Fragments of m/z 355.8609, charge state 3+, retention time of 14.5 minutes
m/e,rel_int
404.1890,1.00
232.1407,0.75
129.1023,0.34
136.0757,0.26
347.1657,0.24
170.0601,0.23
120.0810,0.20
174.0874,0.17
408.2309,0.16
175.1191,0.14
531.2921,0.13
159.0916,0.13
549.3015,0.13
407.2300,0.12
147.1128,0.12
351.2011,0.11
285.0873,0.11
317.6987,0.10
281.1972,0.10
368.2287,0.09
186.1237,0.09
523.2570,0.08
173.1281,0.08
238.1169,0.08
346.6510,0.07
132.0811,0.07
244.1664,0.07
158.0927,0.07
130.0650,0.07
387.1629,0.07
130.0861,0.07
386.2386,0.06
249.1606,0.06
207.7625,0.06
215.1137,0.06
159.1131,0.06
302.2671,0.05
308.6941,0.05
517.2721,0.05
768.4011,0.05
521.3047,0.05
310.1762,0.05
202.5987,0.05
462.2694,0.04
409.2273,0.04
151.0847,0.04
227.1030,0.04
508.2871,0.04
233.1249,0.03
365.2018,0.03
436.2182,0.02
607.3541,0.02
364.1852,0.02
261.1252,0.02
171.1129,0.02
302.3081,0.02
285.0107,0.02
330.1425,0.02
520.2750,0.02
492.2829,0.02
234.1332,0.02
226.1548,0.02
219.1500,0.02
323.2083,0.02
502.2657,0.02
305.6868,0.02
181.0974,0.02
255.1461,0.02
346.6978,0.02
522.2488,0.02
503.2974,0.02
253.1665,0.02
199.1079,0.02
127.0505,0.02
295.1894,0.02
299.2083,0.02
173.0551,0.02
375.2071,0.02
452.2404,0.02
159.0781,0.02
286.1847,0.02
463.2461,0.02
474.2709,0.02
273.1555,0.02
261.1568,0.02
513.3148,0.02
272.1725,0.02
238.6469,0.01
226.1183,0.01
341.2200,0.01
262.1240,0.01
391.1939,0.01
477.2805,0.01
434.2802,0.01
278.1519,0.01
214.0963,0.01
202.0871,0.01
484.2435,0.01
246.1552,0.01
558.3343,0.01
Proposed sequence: GKLYSLGN[+0.9840]GR (prob. 0.99)
Theoretical neutral mass: 1064.5615 Da; Precursor mass error: -0.6 ppm; Protein match: 2',3'-cyclic-nucleotide 3'-phosphodiesterase (CNP, P09543); Observed mass: 1064.561 Da
Matched peaks: 136.0757 is immonium Y; 158.0927 is y1-NH3; 171.1129 is internal LG; 173.0551 is internal GN[+0.9840]; 174.0874 is y3++; 175.1191 is y1; 186.1237 is b2; 202.5987 is y4++; 215.1137 is y2-NH3; 232.1407 is y2; 281.1972 is b3-H2O; 299.2083 is b3; 330.1425 is y3-NH3; 347.1657 is y3; 351.2011 is b7-H2O++; 364.1852 is internal LYS; 387.1629 is y4-NH3; 404.1890 is y4; 462.2694 is b4; 492.2829 is internal KLYS; 517.2721 is y5; 521.3047 is a5; 531.2921 is b5-H2O; 549.3015 is b5

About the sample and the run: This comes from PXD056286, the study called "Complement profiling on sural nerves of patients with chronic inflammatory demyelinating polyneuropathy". Species sampled: Homo sapiens. Experimental condition: material: sural nerve. Protease: trypsin. These are HCD spectra acquired on Q Exactive HF.